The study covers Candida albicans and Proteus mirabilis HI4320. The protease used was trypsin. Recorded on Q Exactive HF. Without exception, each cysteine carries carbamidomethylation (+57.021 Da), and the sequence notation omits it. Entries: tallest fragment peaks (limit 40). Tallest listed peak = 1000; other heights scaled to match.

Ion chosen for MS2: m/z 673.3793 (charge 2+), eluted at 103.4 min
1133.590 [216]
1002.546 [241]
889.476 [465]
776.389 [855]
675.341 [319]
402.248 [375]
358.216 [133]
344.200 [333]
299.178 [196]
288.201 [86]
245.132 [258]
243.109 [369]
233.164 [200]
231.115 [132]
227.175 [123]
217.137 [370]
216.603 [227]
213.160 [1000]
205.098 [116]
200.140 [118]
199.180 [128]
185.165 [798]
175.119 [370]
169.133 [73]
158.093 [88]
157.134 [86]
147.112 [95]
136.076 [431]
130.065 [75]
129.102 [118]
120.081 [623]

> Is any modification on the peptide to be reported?
No, none.

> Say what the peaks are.
175.12 → y1
288.20 → y2
402.25 → y3
675.34 → y6
776.39 → y7
889.48 → y8
1002.55 → y9
1133.59 → y10
213.16 → b2
344.20 → b3
158.09 → y1-NH3
185.17 → a2
199.18 → LL-CO internal
217.14 → ML-CO internal
227.18 → LL internal
231.12 → VM internal
245.13 → ML internal
358.22 → MLL internal

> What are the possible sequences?
* LVMLLTGTDNIR (99%)